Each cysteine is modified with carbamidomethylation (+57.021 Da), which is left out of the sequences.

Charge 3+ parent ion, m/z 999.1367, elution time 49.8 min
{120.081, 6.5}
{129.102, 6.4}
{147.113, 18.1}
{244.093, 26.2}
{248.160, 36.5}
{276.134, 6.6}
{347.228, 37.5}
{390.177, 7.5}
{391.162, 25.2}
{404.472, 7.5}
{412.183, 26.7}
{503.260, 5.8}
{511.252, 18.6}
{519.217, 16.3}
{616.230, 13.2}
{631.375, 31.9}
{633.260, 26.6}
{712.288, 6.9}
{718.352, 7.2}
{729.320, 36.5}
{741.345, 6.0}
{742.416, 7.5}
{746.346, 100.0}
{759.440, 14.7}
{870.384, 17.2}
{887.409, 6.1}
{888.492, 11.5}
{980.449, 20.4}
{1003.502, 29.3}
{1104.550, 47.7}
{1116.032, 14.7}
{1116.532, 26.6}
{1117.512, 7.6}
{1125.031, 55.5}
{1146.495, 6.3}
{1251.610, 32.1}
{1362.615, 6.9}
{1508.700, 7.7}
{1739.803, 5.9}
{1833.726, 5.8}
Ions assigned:
y1	147.113
y2	248.160
y3	347.228
y6	631.375
y7	759.440
y9	1003.502
y10	1104.550
y11	1251.610
y13	1508.700
y20(2+)	1125.031
b2	244.093
b3	391.162
b4	519.217
b5	633.260
b6	746.346
y1-18	129.102
y7-17	742.416
y20-18(2+)	1116.032
b5-17	616.230
b6-17	729.320
a6	718.352
internal FQ	276.134
internal FQN	390.177
internal PGEQ	412.183
internal FQNI	503.260
internal PGEQV	511.252
imm(F)	120.081
y20-18(2+) 13C	1116.532
Candidate: NEFQNIPGEQVTEEQFTDEQGNIVTK at M+1
P(correct): 0.90
Modified residues: none
Elemental formula: C128H196N34O49
Share of listed intensity explained: 86%
Protein: Ankyrin-1 (ANK1, P16157)
Protein's organism: Homo sapiens
Precursor neutral mass: 2994.388 Da (M+1 peak)
Stretches of unproven order: N1-E2, P7-E13, E14-Q15, D18-E19, G21-I23

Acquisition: The sample comes from Homo sapiens. Fragmentation | HCD.